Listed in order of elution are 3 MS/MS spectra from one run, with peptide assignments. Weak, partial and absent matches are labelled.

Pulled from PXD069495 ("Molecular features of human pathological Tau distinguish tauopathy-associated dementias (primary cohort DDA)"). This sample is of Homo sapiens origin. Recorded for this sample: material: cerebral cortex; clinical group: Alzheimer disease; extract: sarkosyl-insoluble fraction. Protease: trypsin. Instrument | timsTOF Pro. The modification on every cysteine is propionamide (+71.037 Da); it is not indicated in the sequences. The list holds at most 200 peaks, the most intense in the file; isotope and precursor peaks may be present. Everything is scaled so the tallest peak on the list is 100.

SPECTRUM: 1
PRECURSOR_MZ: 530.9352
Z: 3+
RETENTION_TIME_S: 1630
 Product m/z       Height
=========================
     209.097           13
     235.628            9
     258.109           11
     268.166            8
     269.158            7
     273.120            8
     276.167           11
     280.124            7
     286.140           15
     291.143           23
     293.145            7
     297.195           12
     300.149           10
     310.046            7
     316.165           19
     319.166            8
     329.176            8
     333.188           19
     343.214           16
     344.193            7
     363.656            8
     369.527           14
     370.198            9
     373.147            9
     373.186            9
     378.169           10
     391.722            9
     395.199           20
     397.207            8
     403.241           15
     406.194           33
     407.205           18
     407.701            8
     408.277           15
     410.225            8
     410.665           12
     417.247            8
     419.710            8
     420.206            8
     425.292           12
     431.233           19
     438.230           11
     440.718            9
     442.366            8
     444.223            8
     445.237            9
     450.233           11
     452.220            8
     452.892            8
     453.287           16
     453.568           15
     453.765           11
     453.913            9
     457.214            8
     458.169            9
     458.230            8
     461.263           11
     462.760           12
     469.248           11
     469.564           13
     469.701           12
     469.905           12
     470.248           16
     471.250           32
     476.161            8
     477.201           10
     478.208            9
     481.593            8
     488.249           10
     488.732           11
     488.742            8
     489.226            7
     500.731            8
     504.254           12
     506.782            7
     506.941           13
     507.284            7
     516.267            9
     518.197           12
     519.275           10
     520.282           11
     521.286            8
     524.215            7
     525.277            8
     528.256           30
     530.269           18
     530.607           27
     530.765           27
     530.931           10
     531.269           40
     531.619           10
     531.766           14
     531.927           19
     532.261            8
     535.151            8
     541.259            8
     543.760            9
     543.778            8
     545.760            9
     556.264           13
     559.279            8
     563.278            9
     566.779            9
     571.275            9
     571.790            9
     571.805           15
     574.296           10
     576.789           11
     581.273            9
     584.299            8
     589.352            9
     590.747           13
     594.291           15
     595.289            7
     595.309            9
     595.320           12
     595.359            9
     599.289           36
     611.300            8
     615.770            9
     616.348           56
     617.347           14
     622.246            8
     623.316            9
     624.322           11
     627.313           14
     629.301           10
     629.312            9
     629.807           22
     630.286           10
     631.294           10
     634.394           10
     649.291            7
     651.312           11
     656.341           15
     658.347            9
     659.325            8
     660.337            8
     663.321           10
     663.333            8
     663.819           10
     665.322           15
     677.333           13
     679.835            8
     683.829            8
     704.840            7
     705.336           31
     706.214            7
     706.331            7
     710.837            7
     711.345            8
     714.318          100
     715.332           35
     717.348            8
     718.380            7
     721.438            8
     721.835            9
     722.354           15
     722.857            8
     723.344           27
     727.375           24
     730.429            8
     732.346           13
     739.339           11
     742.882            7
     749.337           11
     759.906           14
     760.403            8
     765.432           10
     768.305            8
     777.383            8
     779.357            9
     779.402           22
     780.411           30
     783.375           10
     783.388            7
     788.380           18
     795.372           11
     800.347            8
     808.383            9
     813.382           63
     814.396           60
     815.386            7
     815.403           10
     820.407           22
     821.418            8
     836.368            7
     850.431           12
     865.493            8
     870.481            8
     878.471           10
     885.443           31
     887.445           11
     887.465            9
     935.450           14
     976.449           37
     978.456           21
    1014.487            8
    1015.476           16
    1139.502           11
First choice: FSVDKEASAHISGDK (prob. 0.99)
Chemical formula: C68H107N19O25; Theoretical neutral mass: 1589.7686 Da; Cleavages seen: 12 of 14; Organism: Homo sapiens; Specificity: one end was not made by the enzyme; Residues the ladder does not order: S2-V3, D14-K15
Peaks accounted for: 714.318 b(14)-NH3++; 814.396 y(8); 406.194 y(4); 885.443 y(9); 727.375 y(7); 316.165 b(3)-H2O; 656.341 y(6); 665.322 b(13)++; 722.354 y(14)++; 935.450 b(9); 815.403 y(8) 13C; 519.275 y(5); 530.931 prec+++; 629.301 y(12)++; 563.278 y(11)-NH3++; 571.790 y(11)++; 559.279 b(5)-H2O; 722.857 y(14)++ 13C; 407.701 y(8)++; 584.299 b(11)-H2O++; 1014.487 y(10); 319.166 y(3); 777.383 b(7)

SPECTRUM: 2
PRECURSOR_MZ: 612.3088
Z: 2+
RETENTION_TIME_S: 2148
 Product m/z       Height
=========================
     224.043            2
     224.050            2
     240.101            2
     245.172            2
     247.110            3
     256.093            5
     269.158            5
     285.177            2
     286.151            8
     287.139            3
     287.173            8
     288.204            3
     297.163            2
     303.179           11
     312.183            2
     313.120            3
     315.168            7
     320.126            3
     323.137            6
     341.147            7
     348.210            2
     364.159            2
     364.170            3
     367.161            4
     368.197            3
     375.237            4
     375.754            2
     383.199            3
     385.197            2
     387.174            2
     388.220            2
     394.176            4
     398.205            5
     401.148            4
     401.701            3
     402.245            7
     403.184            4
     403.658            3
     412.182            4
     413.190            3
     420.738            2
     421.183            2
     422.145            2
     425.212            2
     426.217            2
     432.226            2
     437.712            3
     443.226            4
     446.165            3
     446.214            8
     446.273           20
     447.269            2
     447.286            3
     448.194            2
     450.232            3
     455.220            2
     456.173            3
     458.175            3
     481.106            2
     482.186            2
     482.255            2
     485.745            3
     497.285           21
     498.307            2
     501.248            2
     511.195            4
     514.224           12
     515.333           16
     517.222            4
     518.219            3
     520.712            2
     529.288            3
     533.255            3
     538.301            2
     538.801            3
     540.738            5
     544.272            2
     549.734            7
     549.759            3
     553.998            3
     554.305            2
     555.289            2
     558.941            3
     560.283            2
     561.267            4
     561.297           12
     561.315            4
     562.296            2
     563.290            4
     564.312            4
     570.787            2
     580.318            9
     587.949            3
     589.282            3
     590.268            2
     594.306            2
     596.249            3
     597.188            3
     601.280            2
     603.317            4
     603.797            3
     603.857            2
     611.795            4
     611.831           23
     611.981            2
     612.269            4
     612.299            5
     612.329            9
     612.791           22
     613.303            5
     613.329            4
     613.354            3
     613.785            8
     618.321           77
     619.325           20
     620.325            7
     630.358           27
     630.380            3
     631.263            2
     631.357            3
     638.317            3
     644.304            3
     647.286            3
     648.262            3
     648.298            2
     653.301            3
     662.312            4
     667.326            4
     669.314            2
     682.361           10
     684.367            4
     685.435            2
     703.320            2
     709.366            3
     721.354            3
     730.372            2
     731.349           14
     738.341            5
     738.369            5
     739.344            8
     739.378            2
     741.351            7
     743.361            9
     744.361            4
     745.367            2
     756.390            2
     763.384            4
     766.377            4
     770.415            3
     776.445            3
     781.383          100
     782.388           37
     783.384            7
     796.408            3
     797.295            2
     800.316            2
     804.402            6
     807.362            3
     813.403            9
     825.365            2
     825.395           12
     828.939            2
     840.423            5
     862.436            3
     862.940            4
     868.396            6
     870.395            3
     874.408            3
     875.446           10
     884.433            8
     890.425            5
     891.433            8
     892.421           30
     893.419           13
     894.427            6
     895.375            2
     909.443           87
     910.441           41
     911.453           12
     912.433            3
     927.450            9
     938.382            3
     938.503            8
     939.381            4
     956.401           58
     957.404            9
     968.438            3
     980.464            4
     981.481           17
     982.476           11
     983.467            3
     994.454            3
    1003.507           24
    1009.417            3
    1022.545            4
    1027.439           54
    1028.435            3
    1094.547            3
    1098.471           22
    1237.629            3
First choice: GSGIQYGDASLR (prob. 0.99)
Chemical formula: C51H82N16O19; Theoretical neutral mass: 1222.5942 Da; Cleavages seen: 8 of 11; Organism: Homo sapiens; Specificity: one end was not made by the enzyme; Residues the ladder does not order: G1-G3, L11-R12
Peaks accounted for: 781.383 y(7); 909.443 y(8); 618.321 y(6); 910.441 y(8) 13C; 782.388 y(7) 13C; 892.421 y(8)-NH3; 619.325 y(6) 13C; 446.273 y(4); 893.419 y(8)-NH3 13C; 911.453 y(8) 13C2; 561.297 y(5); 891.433 y(8)-H2O; 287.173 a(4); 446.214 y(8)-H2O++; 315.168 b(4); 783.384 y(7) 13C2; 620.325 y(6) 13C2; 894.427 y(8)-NH3 13C2; 763.384 y(7)-H2O; 443.226 b(5); 375.237 y(3); 1022.545 y(9); 603.797 prec-NH3++; 288.204 y(2); 544.272 y(5)-NH3; 562.296 y(5) 13C; 455.220 y(8)++; 425.212 b(5)-H2O

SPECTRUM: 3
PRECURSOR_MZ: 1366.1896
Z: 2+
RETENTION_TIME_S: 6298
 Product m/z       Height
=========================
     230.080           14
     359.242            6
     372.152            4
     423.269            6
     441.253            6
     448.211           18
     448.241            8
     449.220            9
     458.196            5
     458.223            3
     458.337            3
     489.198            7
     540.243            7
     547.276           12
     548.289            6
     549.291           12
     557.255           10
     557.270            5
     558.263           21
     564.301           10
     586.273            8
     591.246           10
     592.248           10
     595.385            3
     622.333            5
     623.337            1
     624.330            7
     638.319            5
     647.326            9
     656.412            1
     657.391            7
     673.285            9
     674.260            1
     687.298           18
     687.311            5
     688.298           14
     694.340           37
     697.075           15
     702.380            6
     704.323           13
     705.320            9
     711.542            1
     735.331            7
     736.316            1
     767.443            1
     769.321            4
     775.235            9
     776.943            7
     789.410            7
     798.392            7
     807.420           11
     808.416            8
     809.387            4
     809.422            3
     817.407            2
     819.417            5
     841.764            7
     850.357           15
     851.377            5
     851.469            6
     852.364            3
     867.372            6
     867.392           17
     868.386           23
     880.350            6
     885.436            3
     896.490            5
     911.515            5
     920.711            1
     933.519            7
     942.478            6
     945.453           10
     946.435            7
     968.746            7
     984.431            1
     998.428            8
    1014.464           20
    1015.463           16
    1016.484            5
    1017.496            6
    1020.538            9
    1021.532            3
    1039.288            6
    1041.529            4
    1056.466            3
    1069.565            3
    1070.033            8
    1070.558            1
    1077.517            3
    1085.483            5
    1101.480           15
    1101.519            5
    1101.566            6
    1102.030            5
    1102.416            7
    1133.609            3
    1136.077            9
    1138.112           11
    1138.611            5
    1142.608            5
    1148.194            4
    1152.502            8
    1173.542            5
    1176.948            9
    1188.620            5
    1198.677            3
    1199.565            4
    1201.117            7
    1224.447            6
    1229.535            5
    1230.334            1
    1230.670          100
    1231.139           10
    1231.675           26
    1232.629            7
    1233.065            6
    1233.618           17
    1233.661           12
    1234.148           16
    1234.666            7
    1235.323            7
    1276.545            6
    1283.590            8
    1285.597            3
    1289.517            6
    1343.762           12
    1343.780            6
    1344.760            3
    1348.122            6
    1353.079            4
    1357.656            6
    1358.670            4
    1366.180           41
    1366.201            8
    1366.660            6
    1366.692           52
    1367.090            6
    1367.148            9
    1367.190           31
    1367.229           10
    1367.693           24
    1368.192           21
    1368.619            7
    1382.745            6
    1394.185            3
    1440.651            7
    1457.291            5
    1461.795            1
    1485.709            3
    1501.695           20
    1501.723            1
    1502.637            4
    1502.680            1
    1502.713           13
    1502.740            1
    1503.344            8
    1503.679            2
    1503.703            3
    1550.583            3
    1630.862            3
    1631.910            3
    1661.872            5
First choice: NN(deam)IDVFYFSCLIPLNVLFVEDGK (prob. 0.70); N(deam)NIDVFYFSCLIPLNVLFVEDGK (prob. 0.25)
Organism: Homo sapiens
Peaks accounted for, assuming the first: 1230.670 y(11); 694.340 y(6); 1231.675 y(11) 13C; 1014.464 b(8); 1501.695 b(12); 448.211 y(4); 687.298 b(6)-NH3; 867.392 b(7); 1015.463 b(8) 13C; 1101.480 b(9); 850.357 b(7)-NH3; 230.080 b(2); 688.298 b(6)-NH3 13C; 704.323 b(6); 1343.762 y(12); 547.276 y(5); 807.420 y(7); 557.255 b(5); 705.320 b(6) 13C; 1020.538 y(9); 808.416 y(7) 13C; 789.410 y(7)-H2O; 1357.656 prec-NH3++; 458.196 b(4); 1344.760 y(12) 13C; 1133.609 y(10); 809.422 y(7) 13C2; 1630.862 y(14)